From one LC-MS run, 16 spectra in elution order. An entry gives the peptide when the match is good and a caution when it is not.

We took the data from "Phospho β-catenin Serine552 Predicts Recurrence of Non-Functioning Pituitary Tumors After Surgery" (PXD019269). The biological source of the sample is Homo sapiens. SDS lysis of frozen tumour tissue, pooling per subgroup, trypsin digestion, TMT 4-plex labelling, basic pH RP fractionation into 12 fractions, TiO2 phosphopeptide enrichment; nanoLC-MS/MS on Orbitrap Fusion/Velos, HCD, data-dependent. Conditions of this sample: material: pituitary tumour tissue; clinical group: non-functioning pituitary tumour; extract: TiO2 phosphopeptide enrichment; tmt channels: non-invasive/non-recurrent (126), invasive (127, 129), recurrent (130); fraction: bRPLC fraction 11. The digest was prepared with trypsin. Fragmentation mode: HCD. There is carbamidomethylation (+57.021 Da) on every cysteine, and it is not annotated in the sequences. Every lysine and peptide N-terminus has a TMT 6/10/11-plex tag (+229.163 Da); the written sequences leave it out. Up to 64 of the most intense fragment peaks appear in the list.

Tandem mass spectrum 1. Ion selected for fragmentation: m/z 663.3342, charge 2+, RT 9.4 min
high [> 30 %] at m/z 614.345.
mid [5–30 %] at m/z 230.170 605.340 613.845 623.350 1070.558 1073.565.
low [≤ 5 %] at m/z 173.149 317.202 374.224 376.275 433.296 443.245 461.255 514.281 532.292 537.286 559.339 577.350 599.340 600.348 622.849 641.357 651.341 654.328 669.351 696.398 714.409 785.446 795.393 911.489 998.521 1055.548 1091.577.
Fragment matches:
- cleaved tag, 230.170
- b1, 317.202
- b2, 374.224
- y1, 376.275
- y2, 433.296
- b3-H2O, 443.245
- b3, 461.255
- b4-H2O, 514.281
- b4, 532.292
- y4-H3PO4, 559.339
- precursor-H3PO4++, 614.345
- a5, 641.357
- b5-H2O, 651.341
- precursor-H2O++, 654.328
- b5, 669.351
- y5-H3PO4, 696.398
- b7-H3PO4, 795.393
- y8-H3PO4, 911.489
Candidates, best first: {"SGSAHGS[+79.9663]GK": "55%", "SGS[+79.9663]AHGSGK": "45%"}
The site of the modification is ambiguous.
Neutral mass: 1324.654 Da

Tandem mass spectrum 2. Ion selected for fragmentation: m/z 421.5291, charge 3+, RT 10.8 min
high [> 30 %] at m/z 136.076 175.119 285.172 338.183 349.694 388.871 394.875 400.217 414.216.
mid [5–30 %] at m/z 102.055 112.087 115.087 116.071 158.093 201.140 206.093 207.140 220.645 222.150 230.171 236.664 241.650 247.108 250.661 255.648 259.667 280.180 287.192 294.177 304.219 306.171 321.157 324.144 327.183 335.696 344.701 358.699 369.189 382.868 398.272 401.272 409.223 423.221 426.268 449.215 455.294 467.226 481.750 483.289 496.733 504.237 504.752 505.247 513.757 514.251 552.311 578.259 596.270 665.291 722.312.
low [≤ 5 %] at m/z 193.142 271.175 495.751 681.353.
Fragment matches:
- immonium E, 102.055
- immonium R-NH3, 112.087
- immonium Y, 136.076
- y1-NH3, 158.093
- y1, 175.119
- b2++, 222.150
- cleaved tag, 230.171
- b3++, 250.661
- b4-H3PO4++, 285.172
- b1, 287.192
- y2-NH3, 321.157
- y2, 338.183
- b5-H3PO4++, 349.694
- precursor-H3PO4+++, 388.871
- b6-H3PO4++, 414.216
- b2-NH3, 426.268
- y3-H2O, 449.215
- y3, 467.226
- b3-NH3, 483.289
- b7-H3PO4++, 495.751
- y4-H2O, 578.259
- y4, 596.270
- y5-H3PO4, 665.291
- y6-H3PO4, 722.312
Candidates, best first: {"GRGS[+79.9663]EEYR": "99%"}
Elemental formula: C46[13C]4H81N15[15N]O20P | Neutral mass: 1261.565 Da

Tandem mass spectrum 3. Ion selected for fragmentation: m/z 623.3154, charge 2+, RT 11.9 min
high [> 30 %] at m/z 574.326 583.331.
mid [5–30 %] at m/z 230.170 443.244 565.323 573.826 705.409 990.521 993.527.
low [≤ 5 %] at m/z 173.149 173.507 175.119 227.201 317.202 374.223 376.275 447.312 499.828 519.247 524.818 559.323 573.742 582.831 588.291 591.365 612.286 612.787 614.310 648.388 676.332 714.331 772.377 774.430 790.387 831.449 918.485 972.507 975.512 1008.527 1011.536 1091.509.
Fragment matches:
- cleaved tag, 230.170
- b1, 317.202
- b2, 374.223
- y1, 376.275
- b3-H3PO4, 443.244
- y2, 447.312
- precursor-H3PO4++, 574.326
- y4, 591.365
- precursor-H2O++, 614.310
- y5, 648.388
- y6, 705.409
- b8-H3PO4, 772.377
- y7-H3PO4, 774.430
- y8-H3PO4, 831.449
Candidates, best first: {"SGS[+79.9663]GGGSAK": "99%"}
Elemental formula: C42[13C]8H87N12[15N]2O20P | Neutral mass: 1244.616 Da

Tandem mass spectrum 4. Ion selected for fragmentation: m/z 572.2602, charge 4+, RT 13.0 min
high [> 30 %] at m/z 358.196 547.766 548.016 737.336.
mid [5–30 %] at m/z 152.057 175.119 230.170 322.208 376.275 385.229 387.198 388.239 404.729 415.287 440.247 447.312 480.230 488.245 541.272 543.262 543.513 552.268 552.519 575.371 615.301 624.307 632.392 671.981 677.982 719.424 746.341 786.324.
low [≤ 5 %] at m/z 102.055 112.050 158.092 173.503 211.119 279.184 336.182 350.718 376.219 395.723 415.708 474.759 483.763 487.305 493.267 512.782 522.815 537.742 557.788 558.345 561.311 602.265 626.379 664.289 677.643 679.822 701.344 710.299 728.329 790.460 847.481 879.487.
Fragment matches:
- immonium E, 102.055
- y1-NH3, 158.092
- y1, 175.119
- cleaved tag, 230.170
- b4++, 322.208
- b5++, 350.718
- y6++, 358.196
- b6-H3PO4++, 385.229
- y3, 387.198
- b2, 388.239
- y7++, 415.708
- y8++, 480.230
- b3, 487.305
- y4, 488.245
- b8-H3PO4++, 493.267
- y9++, 537.742
- precursor-H3PO4++++, 547.766
- precursor-H3PO4++++ isotope, 548.016
- b9-H3PO4++, 557.788
- y10++, 602.265
- b10-H3PO4++, 615.301
- b4-NH3, 626.379
- b10++, 664.289
- b11-H3PO4++, 679.822
- y12++, 710.299
- b12-H3PO4++, 737.336
- b12++, 786.324
Candidates, best first: {"ASVRGS[+79.9663]SEEDEDARTPDR": "95%"}
Elemental formula: C84[13C]4H146N28[15N]O40P | Neutral mass: 2285.012 Da

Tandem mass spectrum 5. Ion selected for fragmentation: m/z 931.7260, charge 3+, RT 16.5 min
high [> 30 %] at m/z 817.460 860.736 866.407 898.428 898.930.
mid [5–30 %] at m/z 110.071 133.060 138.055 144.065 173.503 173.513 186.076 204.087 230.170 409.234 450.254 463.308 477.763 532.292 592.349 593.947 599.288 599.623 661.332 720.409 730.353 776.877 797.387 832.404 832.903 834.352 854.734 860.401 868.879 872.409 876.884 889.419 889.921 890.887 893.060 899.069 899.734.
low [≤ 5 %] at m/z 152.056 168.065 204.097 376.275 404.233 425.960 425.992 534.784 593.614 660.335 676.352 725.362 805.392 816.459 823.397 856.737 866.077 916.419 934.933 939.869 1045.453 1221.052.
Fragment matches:
- immonium H, 110.071
- cleaved tag, 230.170
- y1, 376.275
- b2, 404.233
- y5++, 409.234
- y2, 463.308
- y6++, 477.763
- b3, 532.292
- y7++, 534.784
- y3, 592.349
- b4, 661.332
- y4, 720.409
- b5-H3PO4, 730.353
- y12-H3PO4++, 776.877
- y5, 817.460
- precursor-H3PO4+++, 899.069
- b7-H3PO4, 916.419
- b15-H3PO4++, 939.869
- b8-H3PO4, 1045.453
Candidates, best first: {"SSQES[+79.9663]GEETGS[+79.9663]QENHPQESK": "70%", "SSQES[+79.9663]GEET[+79.9663]GSQENHPQESK": "30%"}
The site of the modification is ambiguous.
Neutral mass: 2792.156 Da

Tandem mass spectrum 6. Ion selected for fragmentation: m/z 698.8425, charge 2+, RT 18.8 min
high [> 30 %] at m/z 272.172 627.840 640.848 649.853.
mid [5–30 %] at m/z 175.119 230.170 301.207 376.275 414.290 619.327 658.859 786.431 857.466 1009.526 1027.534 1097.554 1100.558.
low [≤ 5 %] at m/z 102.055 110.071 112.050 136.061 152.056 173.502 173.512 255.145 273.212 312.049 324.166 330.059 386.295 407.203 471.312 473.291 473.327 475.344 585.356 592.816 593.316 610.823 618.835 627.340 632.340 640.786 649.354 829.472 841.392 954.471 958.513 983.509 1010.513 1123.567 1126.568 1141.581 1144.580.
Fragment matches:
- y1, 175.119
- cleaved tag, 230.170
- y2-NH3, 255.145
- y2, 272.172
- a1, 273.212
- b1, 301.207
- a2, 386.295
- b2, 414.290
- b3, 471.312
- b4, 585.356
- precursor-H3PO4++, 649.853
- b6, 786.431
- a7, 829.472
- b7, 857.466
- b8, 958.513
- b9-H3PO4, 1027.534
Candidates, best first: {"AIGNNSATS[+79.9663]PR": "99%"}
Elemental formula: C51[13C]4H95N17[15N]O22P | Neutral mass: 1395.670 Da

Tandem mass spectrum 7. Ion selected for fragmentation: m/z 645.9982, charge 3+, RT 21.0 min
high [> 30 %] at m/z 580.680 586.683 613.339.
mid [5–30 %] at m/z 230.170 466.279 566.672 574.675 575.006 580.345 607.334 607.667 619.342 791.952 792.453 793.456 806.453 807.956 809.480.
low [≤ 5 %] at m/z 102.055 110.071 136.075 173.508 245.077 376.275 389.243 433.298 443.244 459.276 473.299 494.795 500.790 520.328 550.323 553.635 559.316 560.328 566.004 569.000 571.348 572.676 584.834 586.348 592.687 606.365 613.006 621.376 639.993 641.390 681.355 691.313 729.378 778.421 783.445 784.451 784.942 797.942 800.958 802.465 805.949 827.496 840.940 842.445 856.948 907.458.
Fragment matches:
- cleaved tag, 230.170
- y1, 376.275
- y5++, 389.243
- y2, 433.298
- y7++, 466.279
- b2, 473.299
- y8-H3PO4++, 500.790
- y3, 520.328
- y9-H3PO4++, 550.323
- precursor-H3PO4+++, 613.339
- y4, 621.376
- precursor-H2O+++, 639.993
- b4-H3PO4, 641.390
- b6-H3PO4, 907.458
Candidates, best first: {"SRVS[+79.9663]VS[+79.9663]PGRTSGK": "85%", "S[+79.9663]RVSVS[+79.9663]PGRTSGK": "15%"}
The site of the modification is ambiguous.
Elemental formula: C69[13C]8H138N22[15N]2O29P2 | Neutral mass: 1934.973 Da

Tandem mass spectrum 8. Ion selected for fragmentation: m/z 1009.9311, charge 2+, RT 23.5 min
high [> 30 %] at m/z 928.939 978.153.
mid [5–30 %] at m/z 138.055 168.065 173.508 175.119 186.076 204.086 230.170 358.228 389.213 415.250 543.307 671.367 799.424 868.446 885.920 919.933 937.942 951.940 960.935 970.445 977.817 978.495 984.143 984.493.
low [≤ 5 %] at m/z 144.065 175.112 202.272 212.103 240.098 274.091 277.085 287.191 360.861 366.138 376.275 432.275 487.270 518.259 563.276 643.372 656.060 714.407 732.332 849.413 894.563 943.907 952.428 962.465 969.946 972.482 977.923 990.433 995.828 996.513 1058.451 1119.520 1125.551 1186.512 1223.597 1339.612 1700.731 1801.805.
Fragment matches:
- y1, 175.119
- cleaved tag, 230.170
- b1, 287.191
- b2, 358.228
- y3, 389.213
- b3, 415.250
- y4, 518.259
- b4, 543.307
- a5, 643.372
- b5, 671.367
- y6-CH4SO, 732.332
- b6, 799.424
- b7-H3PO4, 868.446
- precursor-H3PO4++, 960.935
- precursor-CH4SO++, 977.923
- b8-H3PO4, 996.513
- b9-H3PO4, 1125.551
Candidates, best first: {"GAGQQQS[+79.9663]QEM[+15.9949]MEVDR": "50%", "GAGQQQS[+79.9663]QEMM[+15.9949]EVDR": "45%"}
The site of the modification is ambiguous.
Neutral mass: 2017.848 Da

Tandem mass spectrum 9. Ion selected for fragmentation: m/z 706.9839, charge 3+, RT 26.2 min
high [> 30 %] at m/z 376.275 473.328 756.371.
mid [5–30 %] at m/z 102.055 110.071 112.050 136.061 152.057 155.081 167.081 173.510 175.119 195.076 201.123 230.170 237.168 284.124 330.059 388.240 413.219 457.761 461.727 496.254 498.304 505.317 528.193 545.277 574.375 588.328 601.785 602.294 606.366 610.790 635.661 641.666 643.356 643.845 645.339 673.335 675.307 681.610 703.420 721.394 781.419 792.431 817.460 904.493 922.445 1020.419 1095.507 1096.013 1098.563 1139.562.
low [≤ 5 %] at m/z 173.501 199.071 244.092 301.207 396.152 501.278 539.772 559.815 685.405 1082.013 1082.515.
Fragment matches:
- immonium E, 102.055
- cleaved tag, 230.170
- y2++, 237.168
- internal-NE, 244.092
- b1, 301.207
- y1, 376.275
- y2, 473.328
- y7++, 501.278
- b3, 545.277
- y3, 574.375
- b4, 602.294
- a5, 645.339
- b5, 673.335
- y4-H2O, 685.405
- y4, 703.420
- b6-H3PO4, 756.371
- y5, 817.460
- y6, 904.493
- b8-H3PO4, 1020.419
Candidates, best first: {"AEDGAT[+79.9663]PS[+79.9663]PSNETPK": "99%"}
Elemental formula: C77[13C]8H139N19[15N]2O37P2 | Neutral mass: 2117.930 Da

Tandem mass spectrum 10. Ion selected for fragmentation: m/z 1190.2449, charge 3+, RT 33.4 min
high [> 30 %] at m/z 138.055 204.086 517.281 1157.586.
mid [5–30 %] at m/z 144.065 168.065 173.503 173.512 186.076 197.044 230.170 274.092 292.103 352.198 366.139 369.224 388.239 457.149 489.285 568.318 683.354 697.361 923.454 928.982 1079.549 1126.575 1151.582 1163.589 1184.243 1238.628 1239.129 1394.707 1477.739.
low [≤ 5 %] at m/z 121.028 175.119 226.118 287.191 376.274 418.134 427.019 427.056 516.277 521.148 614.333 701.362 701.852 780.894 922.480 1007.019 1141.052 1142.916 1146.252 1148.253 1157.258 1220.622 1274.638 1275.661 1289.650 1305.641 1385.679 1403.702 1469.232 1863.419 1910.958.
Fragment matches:
- y1, 175.119
- internal-PQ, 226.118
- cleaved tag, 230.170
- b1, 287.191
- y3-NH3, 352.198
- y3, 369.224
- b2, 388.239
- a3, 489.285
- b3, 517.281
- y5, 568.318
- b4, 614.333
- b5-H3PO4, 683.354
- y6, 697.361
- y13++, 701.852
- b14-H3PO4++, 780.894
- b17-H3PO4++, 922.480
- y8, 923.454
- y10, 1079.549
- precursor-H3PO4+++, 1157.586
- precursor-H2O+++, 1184.243
- y24++, 1238.628
- y24++ isotope, 1239.129
- y12, 1305.641
- y13-NH3, 1385.679
- y28++, 1394.707
- y30-H3PO4++, 1477.739
- y19, 1910.958
Candidates, best first: {"GTEPS[+79.9663]PGGTPQPSRPVSPAGPPEGVPEEAQPPR": "80%", "GTEPSPGGT[+79.9663]PQPSRPVSPAGPPEGVPEEAQPPR": "15%"}
The site of the modification is ambiguous.
Neutral mass: 3567.713 Da

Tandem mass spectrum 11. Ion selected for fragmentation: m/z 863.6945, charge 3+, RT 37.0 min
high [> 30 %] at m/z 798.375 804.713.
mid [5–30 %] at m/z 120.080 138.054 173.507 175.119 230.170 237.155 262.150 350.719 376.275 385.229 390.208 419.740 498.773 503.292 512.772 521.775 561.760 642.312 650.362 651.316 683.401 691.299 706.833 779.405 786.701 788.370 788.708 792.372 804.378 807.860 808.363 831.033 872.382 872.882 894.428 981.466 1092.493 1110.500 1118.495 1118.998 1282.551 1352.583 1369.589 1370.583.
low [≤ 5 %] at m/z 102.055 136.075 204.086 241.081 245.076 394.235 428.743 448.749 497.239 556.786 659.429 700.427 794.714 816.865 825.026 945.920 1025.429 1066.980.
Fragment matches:
- immonium E, 102.055
- immonium F, 120.080
- y1, 175.119
- cleaved tag, 230.170
- b2++, 237.155
- y2, 262.150
- b4++, 350.719
- b5-H3PO4++, 385.229
- y3, 390.208
- b7-H3PO4++, 497.239
- y4, 503.292
- b8-H3PO4++, 561.760
- y5, 650.362
- b4-NH3, 683.401
- b11-H3PO4++, 691.299
- b4, 700.427
- y6, 779.405
- precursor-H3PO4+++, 831.033
- y7, 894.428
- y8, 981.466
- y9-H2O, 1092.493
- y9, 1110.500
- y11, 1282.551
- y12, 1369.589
- y12 isotope, 1370.583
Candidates, best first: {"SRINS[+79.9663]S[+79.9663]GESGDESDEFLQSR": "85%", "SRINS[+79.9663]SGES[+79.9663]GDESDEFLQSR": "10%"}
The site of the modification is ambiguous.
Elemental formula: C95[13C]4H160N29[15N]O47P2 | Neutral mass: 2588.062 Da

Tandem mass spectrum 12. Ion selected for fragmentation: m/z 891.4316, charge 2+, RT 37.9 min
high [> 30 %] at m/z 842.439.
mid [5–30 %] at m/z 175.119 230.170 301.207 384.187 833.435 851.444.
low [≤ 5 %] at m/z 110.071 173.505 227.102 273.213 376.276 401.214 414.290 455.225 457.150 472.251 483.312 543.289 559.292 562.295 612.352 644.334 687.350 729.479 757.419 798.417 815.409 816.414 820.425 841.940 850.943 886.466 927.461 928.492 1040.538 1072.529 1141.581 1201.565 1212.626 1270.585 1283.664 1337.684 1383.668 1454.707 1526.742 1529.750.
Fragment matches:
- y1, 175.119
- internal-PE, 227.102
- cleaved tag, 230.170
- a1, 273.213
- b1, 301.207
- y3-NH3, 384.187
- y3, 401.214
- b2, 414.290
- y4-NH3, 455.225
- y4, 472.251
- b3-H3PO4, 483.312
- y5, 543.289
- b4-H3PO4, 612.352
- y6, 644.334
- y7, 757.419
- b6-H3PO4, 798.417
- precursor-H3PO4++, 842.439
- y8, 886.466
- b7-H3PO4, 927.461
- b8-H3PO4, 1040.538
- y10, 1072.529
- y11, 1201.565
- b10-H3PO4, 1212.626
- y12-H3PO4, 1270.585
- b11-H3PO4, 1283.664
- y13-H3PO4, 1383.668
Candidates, best first: {"ALS[+79.9663]EGEEITAAPER": "99%"}
Elemental formula: C69[13C]4H122N18[15N]O30P | Neutral mass: 1780.849 Da

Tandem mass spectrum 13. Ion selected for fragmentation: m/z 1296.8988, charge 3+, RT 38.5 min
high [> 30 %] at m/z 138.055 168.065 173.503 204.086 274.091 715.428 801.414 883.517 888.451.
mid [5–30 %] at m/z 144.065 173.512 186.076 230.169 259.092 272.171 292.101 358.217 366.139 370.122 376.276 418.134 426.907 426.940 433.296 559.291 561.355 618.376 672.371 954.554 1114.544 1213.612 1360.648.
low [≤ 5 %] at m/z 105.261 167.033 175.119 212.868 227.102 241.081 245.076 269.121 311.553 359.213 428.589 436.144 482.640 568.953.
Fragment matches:
- internal-PE, 227.102
- cleaved tag, 230.169
- internal-EE-H2O, 241.081
- internal-ED, 245.076
- internal-EE, 259.092
- y6++, 358.217
- b1, 359.213
- y1, 376.276
- y2, 433.296
- b3, 559.291
- y4, 561.355
- y5, 618.376
- b4, 672.371
- y6, 715.428
- b5, 801.414
- y8, 883.517
- b6, 888.451
- y9, 954.554
- b8, 1114.544
- b9, 1213.612
- b10, 1360.648
Candidates, best first: {"EAELESPEVM[+15.9949]PEEEDEDDEDGGEEAPAPGGAGK": "90%"}
Elemental formula: C154[13C]8H248N36[15N]2O70S | Neutral mass: 3887.675 Da

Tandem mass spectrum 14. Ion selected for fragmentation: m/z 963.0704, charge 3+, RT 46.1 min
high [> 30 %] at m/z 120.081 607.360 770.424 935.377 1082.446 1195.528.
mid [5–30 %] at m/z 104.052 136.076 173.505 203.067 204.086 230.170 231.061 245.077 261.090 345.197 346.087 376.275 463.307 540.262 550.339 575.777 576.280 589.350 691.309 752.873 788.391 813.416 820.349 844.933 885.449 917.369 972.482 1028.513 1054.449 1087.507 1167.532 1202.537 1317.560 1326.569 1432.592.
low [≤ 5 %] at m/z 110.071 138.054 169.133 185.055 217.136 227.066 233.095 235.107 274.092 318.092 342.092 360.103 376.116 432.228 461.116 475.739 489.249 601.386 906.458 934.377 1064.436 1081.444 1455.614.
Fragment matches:
- immonium M, 104.052
- immonium F, 120.081
- immonium Y, 136.076
- internal-SD-H2O, 185.055
- internal-SD, 203.067
- internal-DE-H2O, 227.066
- cleaved tag, 230.170
- internal-DD, 231.061
- internal-ME-CO, 233.095
- internal-DE, 245.077
- internal-ME, 261.090
- internal-DDS, 318.092
- internal-DED-H2O, 342.092
- b1, 345.197
- internal-DDD, 346.087
- internal-DED, 360.103
- internal-MED, 376.116
- y1, 376.275
- b2, 432.228
- internal-DDDD, 461.116
- y2, 463.307
- b3, 489.249
- y3, 550.339
- b4, 576.280
- y4-H2O, 589.350
- y4, 607.360
- b5, 691.309
- y5, 770.424
- b6, 820.349
- y6, 885.449
- b7-H2O, 917.369
- b7, 935.377
- y7, 972.482
- a8, 1054.449
- b8-H2O, 1064.436
- b8, 1082.446
- y8, 1087.507
- a9, 1167.532
- b9, 1195.528
- y9, 1202.537
- y10, 1317.560
- b10, 1326.569
- y11, 1432.592
- b11, 1455.614
Candidates, best first: {"DSGSDEDFLMEDDDDSDYGSSK": "99%"}
Elemental formula: C112[13C]8H177N25[15N]2O53S | Neutral mass: 2886.189 Da

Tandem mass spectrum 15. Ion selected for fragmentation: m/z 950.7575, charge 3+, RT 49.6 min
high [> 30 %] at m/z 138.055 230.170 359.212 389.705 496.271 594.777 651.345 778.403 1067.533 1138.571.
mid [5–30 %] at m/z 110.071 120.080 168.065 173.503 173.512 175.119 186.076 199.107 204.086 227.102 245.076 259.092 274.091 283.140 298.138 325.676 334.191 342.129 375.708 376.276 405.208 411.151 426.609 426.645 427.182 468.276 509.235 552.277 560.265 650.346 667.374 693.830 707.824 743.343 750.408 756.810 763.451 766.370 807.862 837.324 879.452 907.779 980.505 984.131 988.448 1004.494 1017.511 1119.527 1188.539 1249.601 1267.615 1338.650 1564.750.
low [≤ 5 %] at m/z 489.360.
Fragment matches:
- immonium H, 110.071
- immonium F, 120.080
- y1, 175.119
- internal-PE-CO, 199.107
- internal-PE, 227.102
- cleaved tag, 230.170
- internal-ED, 245.076
- internal-PGQ, 283.140
- internal-PEA, 298.138
- b4++, 325.676
- internal-PED, 342.129
- b1, 359.212
- b5++, 389.705
- y3, 405.208
- internal-PEAE, 427.182
- a2, 468.276
- b2, 496.271
- internal-PGQPE, 509.235
- y4, 552.277
- b8++, 560.265
- b9-H3PO4++, 594.777
- b4, 650.346
- y5, 651.345
- b11-H3PO4++, 707.824
- b12-H3PO4++, 743.343
- a5, 750.408
- b11++, 756.810
- y6, 766.370
- b5, 778.403
- b13-H3PO4++, 807.862
- y7, 879.452
- y8, 980.505
- b7, 1004.494
- y9, 1067.533
- b8, 1119.527
- y10, 1138.571
- b9-H3PO4, 1188.539
- y11-H2O, 1249.601
- y11, 1267.615
- y12, 1338.650
- y14, 1564.750
Candidates, best first: {"EHPGQPEDS[+79.9663]PEAEASTLDVFTER": "99%"}
Elemental formula: C115[13C]4H182N30[15N]O48P | Neutral mass: 2849.251 Da

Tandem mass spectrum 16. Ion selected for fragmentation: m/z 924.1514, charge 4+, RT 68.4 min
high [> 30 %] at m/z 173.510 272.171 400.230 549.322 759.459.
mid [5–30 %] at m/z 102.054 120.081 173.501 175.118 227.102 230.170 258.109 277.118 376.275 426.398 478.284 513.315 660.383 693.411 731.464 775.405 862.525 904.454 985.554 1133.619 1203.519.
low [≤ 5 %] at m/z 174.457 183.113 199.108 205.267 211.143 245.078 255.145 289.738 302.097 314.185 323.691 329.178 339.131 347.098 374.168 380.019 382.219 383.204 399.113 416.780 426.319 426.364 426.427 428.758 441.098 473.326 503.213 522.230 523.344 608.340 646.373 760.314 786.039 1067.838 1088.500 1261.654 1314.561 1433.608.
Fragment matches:
- immonium E, 102.054
- immonium F, 120.081
- y1, 175.118
- internal-PE-CO, 199.108
- internal-PL, 211.143
- internal-PE, 227.102
- cleaved tag, 230.170
- internal-ED, 245.078
- y2-NH3, 255.145
- internal-EQ, 258.109
- y2, 272.171
- internal-EF, 277.118
- internal-DGE, 302.097
- internal-PEF, 374.168
- y3-H2O, 382.219
- y3-NH3, 383.204
- y3, 400.230
- b2, 478.284
- internal-PEFE, 503.213
- y4, 513.315
- b3, 549.322
- b4, 646.373
- y5, 660.383
- a5, 731.464
- b5, 759.459
- internal-PEFEQE, 760.314
- y6, 775.405
- y7, 904.454
- b7, 985.554
- y9-H3PO4, 1088.500
- y10-H3PO4, 1203.519
- b9, 1261.654
- y12-H3PO4, 1433.608
Candidates, best first: {"TFAPLPEFEQEEDDGEVTEDS[+79.9663]DEDFIQPR": "98%"}
Elemental formula: C154[13C]4H231N35[15N]O64P | Neutral mass: 3692.576 Da